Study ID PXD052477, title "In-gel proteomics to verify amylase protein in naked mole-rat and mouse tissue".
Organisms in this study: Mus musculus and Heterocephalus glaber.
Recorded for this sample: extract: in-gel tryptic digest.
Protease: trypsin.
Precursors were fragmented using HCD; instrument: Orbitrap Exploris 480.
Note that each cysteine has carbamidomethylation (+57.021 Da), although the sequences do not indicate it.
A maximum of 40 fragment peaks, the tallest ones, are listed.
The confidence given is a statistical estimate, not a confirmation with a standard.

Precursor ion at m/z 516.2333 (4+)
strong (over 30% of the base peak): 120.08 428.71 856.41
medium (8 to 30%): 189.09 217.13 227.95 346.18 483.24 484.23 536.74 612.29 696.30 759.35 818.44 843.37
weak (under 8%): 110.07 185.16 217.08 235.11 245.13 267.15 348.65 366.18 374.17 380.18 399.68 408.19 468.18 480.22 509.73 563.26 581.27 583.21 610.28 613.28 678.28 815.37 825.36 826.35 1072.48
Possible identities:
* LDHNTDFFSEPFEHNGR | firm
Elemental formula: C91H124N26O30
Theoretical neutral mass: 2060.8977 Da
Matched intensity: 88%
Bond coverage: 11 of 16
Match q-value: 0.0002
Order taken from the database: L1-H3, S9-E10, N15-R17
Explained peaks:
m/z 120.08: imm(F)
m/z 428.71: y7(2+)
m/z 856.41: y7
m/z 696.30: b6
m/z 612.29: y5
m/z 483.24: y4
m/z 759.35: y6
m/z 484.23: y8-18(2+)
m/z 843.37: b7
m/z 217.13: int(PF-28)
m/z 536.74: y9(2+)
m/z 189.09: int(TD-28)
m/z 346.18: y3
m/z 468.18: int(DHNT)
m/z 366.18: b3
m/z 380.18: y6(2+)
m/z 110.07: imm(H)
m/z 245.13: int(PF)
m/z 348.65: b6(2+)
m/z 217.08: int(TD)
m/z 610.28: y10(2+)
m/z 480.22: b4
m/z 374.17: int(EPF)
m/z 678.28: b6-18
m/z 581.27: b5
m/z 1072.48: y9
m/z 235.11: int(FS)
m/z 825.36: b7-18
m/z 826.35: b7-17
m/z 815.37: a7
m/z 563.26: b5-18